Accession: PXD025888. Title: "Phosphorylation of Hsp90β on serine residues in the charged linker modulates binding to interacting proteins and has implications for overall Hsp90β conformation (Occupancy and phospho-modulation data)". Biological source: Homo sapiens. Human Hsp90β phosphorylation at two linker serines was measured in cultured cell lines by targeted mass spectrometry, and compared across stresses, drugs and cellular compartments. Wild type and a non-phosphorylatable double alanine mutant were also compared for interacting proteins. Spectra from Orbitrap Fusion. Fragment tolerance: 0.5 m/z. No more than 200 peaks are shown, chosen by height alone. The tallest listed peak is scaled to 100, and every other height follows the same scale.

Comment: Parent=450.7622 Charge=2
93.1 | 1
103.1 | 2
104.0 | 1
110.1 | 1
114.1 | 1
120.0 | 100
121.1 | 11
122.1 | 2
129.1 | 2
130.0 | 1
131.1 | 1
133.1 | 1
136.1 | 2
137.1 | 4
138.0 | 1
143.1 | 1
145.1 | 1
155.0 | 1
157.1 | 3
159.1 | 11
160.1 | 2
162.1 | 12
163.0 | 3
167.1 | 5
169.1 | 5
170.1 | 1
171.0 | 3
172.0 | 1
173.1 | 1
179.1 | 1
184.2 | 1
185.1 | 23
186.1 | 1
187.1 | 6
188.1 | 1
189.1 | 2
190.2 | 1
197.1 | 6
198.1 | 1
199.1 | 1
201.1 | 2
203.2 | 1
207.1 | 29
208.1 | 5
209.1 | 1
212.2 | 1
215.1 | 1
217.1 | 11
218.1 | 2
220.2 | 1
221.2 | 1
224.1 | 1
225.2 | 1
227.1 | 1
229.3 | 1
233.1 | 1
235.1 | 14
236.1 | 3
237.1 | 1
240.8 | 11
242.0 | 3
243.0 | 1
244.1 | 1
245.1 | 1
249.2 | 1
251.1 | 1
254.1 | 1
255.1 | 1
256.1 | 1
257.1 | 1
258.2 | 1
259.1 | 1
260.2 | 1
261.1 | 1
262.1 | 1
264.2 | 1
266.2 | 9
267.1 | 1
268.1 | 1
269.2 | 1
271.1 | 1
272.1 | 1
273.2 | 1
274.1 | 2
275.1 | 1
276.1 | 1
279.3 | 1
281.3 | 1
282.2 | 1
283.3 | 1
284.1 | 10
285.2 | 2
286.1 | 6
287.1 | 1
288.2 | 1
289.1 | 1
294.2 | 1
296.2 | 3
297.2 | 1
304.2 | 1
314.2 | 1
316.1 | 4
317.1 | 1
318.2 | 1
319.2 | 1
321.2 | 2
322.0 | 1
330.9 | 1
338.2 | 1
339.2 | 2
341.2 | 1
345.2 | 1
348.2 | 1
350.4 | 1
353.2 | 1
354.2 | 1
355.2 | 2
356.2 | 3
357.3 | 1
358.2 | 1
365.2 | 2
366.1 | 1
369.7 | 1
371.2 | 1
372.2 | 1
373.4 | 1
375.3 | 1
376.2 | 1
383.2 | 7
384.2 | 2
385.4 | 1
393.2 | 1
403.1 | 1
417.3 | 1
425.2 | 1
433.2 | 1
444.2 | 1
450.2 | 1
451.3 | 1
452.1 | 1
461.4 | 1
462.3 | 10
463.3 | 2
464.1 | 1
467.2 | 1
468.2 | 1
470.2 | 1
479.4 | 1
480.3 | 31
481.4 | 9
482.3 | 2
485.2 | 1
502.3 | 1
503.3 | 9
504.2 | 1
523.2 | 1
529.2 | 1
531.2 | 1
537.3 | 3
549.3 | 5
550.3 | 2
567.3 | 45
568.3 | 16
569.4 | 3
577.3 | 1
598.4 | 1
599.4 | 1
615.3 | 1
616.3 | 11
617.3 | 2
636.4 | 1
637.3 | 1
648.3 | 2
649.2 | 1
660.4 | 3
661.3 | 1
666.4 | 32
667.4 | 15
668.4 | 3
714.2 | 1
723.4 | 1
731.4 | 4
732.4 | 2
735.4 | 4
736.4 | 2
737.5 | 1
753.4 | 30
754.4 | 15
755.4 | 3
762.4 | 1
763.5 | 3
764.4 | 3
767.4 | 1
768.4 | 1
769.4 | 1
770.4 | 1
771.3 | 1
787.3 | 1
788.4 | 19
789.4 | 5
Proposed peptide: FSVSPVVR(+10.01) - confident, 99%
Modifications: a heavy SILAC label on R8
Chemical formula: C35[13C]6H67N7[15N]4O11
Share of listed intensity explained: 46%
Backbone bonds with an ion: 7 of 7
Protein match: Elongation factor 2 (EEF2, P13639)
Protein positions: 499-506
Organism: Homo sapiens
Neutral mass: 899.510 Da
Order taken from the database: none
Interpreted peaks: 167.1 [y1-H2O]; 185.1 [y1]; 207.1 [a2]; 217.1 [b2-H2O]; 235.1 [b2]; 240.8 [y4²⁺]; 266.2 [y2-H2O]; 284.1 [y2]; 316.1 [b3-H2O]; 383.2 [y3]; 384.2 [y3+i]; 462.3 [y4-H2O]; 463.3 [y4-H2O+i]; 480.3 [y4]; 481.4 [y4+i]; 549.3 [y5-H2O]; 567.3 [y5]; 568.3 [y5+i]; 666.4 [y6]; 667.4 [y6+i]; 735.4 [y7-H2O]; 753.4 [y7]; 754.4 [y7+i]